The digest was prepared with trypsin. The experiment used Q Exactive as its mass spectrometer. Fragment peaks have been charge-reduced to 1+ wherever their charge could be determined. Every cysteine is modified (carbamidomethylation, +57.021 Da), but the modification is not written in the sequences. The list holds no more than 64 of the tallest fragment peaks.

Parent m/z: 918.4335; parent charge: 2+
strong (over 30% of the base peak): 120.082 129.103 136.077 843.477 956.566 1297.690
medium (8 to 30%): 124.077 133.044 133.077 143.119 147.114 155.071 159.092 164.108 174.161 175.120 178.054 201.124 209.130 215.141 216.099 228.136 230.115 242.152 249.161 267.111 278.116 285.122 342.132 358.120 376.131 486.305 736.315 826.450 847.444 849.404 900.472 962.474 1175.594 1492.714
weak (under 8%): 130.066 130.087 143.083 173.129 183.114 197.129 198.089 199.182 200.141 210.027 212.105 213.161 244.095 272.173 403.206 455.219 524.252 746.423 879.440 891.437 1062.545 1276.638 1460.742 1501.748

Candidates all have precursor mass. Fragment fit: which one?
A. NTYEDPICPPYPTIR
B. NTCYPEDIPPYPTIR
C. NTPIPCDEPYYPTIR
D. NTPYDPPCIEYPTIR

B

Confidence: 0.99
What each peak is: y1+ at 175.12, y4+ at 486.31, y6+ at 746.42, y7+ at 843.48, y8+ at 956.57, y11+ at 1297.69, y12+ at 1460.74, b2+ at 216.10, b3+ at 376.13, y7-NH3+ at 826.45, b2-H2O+ at 198.09, b3-H2O+ at 358.12, PED internal at 342.13, PEDI internal at 455.22, imm C(cam) at 133.04, imm Y at 136.08